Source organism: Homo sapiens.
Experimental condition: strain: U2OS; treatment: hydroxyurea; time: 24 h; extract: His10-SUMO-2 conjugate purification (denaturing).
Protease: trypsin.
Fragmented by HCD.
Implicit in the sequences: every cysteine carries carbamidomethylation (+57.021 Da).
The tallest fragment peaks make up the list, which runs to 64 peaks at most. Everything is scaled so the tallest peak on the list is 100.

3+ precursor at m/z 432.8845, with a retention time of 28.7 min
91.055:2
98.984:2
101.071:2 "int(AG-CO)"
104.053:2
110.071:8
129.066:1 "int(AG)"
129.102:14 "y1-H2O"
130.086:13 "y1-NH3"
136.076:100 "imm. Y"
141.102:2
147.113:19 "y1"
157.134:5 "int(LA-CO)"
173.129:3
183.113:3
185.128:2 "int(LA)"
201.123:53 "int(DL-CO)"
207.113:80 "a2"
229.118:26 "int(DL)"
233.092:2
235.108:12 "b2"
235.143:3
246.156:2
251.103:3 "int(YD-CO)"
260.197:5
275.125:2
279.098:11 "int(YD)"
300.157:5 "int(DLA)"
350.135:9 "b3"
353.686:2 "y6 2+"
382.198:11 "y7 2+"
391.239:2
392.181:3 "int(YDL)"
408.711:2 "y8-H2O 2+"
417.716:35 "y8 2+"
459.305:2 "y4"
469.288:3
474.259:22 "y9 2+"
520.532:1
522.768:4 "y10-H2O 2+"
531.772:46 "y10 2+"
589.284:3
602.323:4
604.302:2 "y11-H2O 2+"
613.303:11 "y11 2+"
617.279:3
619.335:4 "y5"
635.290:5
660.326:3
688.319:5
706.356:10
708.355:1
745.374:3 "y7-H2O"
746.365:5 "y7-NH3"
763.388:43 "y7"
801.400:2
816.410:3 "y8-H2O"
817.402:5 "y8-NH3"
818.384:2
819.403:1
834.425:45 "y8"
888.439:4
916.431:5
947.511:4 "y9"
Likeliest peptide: AYDLAGSCRGVK 0.99
Chemical formula: C54H89N17O18S; Calculated monoisotopic mass: 1295.6292 Da; Bond coverage: 9 of 11; Source protein: DNA topoisomerase 2-beta (TOP2B, Q02880); Protein's organism: Homo sapiens; Observed mass: 1295.632 Da; Order not shown by the fragments: R9-V11